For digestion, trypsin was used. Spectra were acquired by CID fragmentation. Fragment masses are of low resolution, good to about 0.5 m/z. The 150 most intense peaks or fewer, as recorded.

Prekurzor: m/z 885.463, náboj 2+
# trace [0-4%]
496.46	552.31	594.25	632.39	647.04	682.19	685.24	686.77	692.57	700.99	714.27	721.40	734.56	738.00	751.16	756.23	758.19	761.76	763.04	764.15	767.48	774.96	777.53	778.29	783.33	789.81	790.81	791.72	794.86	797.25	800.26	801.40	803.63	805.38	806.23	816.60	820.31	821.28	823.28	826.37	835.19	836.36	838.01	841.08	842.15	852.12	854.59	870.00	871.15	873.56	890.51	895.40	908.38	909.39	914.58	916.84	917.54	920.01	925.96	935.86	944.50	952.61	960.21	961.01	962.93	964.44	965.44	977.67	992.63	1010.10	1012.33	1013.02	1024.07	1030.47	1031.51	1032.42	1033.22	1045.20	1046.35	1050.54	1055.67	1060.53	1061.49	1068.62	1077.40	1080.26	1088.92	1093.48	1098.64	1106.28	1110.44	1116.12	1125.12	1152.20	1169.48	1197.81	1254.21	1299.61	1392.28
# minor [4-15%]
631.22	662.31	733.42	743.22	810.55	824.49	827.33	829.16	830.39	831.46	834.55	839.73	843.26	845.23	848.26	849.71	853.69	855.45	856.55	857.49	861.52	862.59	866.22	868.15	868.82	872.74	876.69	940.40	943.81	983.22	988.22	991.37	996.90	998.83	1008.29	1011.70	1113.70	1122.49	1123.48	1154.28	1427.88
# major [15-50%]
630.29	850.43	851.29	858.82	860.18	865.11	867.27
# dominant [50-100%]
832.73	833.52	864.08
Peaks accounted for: 630.29: y6 | 830.39: y8 | 1113.70: y11 | 827.33: b7 | 940.40: b8 | 1122.49: b10-H2O | 631.22: y6 M+1
Suggested sequence: (+57.02)-WVQGEGILSLPEGTAR
ID confidence: 40%
Precursor neutral mass: 1768.911 Da